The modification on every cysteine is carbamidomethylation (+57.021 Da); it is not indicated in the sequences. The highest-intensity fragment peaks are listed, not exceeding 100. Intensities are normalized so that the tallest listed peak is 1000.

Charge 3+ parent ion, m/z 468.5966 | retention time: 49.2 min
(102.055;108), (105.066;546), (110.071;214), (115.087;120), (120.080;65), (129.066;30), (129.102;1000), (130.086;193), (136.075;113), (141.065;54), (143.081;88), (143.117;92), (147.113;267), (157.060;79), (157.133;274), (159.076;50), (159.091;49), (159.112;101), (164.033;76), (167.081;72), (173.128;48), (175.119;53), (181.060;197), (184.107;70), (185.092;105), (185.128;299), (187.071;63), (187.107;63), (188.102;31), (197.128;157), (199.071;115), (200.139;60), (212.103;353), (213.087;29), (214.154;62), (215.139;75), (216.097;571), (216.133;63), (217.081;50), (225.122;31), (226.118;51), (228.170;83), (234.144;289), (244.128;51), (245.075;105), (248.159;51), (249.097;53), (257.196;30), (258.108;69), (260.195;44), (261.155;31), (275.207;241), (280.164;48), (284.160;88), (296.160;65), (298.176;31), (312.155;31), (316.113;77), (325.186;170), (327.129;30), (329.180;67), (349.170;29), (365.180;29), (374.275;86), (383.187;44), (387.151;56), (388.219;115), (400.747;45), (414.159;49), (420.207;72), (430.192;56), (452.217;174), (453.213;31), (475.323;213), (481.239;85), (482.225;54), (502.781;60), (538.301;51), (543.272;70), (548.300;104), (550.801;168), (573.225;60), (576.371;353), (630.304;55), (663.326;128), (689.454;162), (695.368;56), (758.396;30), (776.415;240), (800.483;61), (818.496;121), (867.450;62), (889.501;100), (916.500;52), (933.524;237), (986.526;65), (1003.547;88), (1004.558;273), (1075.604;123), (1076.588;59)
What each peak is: {"y1": 147.11, "y2": 275.21, "y3": 374.28, "y4": 475.32, "y5": 576.37, "y6": 689.45, "y7": 818.50, "y8": 933.52, "y9": 1004.56, "y9++": 502.78, "y10": 1075.60, "y10++": 538.30, "b2": 216.10, "b3": 329.18, "y1-H2O": 129.10, "y1-NH3": 130.09, "y2-H2O": 257.20, "y7-H2O": 800.48, "y7-H2O++": 400.75, "y8-NH3": 916.50, "b2-NH3": 199.07, "b3-NH3": 312.16, "a2": 188.10, "int AAD": 258.11, "int ADE": 316.11, "int AADE": 387.15, "Imm-E": 102.06}
Candidate: SQLAADELTTVKK
Confidence: almost certain
Calculated mass: 1402.7668 Da
Mass error: +0.9 ppm
Bonds covered: 11 of 12
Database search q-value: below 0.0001
Taxon: Mytilus edulis

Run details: Taxonomy: Mytilus edulis. The sample: material: digestive gland mitochondria; extract: phosphoprotein enrichment; treatment: hypoxia-reoxygenation (10 min anoxia, 15 min reoxygenation). Proteolysis was carried out with trypsin. Spectra from Q Exactive.